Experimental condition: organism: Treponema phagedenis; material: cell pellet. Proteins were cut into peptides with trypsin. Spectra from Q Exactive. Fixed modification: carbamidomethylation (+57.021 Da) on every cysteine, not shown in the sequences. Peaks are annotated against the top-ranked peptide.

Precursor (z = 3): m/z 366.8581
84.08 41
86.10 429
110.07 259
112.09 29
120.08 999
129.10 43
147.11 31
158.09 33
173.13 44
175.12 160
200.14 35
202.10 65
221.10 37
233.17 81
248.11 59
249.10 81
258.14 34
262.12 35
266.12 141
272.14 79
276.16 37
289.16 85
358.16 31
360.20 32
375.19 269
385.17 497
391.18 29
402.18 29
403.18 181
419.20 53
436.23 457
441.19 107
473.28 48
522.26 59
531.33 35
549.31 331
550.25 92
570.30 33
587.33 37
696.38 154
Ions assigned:
y1 +R: 175.12
y2 +N: 289.16
y3 +F: 436.23
y4 +L: 549.31
y5 +F: 696.38
b2 +HQ: 266.12
b3 +H: 403.18
b3++: 202.10
b4 +F: 550.25
y1-NH3: 158.09
y2-NH3: 272.14
y3-NH3: 419.20
b2-H2O: 248.11
b2-NH3: 249.10
b3-H2O: 385.17
a3: 375.19
a4: 522.26
internal FN: 262.12
immonium L/I: 86.10
immonium H: 110.07
immonium R-NH3: 112.09
immonium F: 120.08
Candidates:
1. HQHFLFNR (near certain, 99%)
Modified residues: none | Precursor mass error: +0.5 ppm | Explained intensity: 86% | Backbone bonds with an ion: 6 of 7 | Protein match: Cyclic nucleotide-binding domain protein (FUT82_04460, A0A0B7GSZ0) | Protein positions: 124-131 | Measured neutral mass: 1097.552 Da | Order taken from the database: H1-Q2